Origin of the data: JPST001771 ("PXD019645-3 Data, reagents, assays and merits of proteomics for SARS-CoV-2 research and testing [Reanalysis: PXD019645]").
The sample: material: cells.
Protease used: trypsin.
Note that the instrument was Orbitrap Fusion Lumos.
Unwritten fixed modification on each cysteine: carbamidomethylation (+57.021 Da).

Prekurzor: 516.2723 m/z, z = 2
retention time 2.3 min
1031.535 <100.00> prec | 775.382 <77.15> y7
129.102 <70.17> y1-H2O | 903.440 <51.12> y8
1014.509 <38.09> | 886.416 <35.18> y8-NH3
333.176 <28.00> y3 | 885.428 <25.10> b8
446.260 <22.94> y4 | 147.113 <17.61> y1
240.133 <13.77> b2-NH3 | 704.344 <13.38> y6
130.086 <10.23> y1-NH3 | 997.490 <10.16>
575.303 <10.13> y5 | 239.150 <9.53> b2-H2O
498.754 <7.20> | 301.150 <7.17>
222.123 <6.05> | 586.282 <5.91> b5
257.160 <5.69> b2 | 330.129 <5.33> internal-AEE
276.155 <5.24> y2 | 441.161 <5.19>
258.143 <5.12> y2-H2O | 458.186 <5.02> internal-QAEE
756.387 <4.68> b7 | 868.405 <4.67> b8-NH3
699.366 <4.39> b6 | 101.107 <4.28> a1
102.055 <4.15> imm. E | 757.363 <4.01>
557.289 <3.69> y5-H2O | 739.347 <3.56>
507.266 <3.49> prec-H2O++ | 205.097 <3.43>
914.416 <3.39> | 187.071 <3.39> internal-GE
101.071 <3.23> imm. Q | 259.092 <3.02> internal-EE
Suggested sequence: KQAEEIGEK
Confidence: very strong, 99%
Close rivals: none close
Precursor mass error: +0.5 ppm; Cleavages seen: 8 of 8; Neutral mass: 1030.530 Da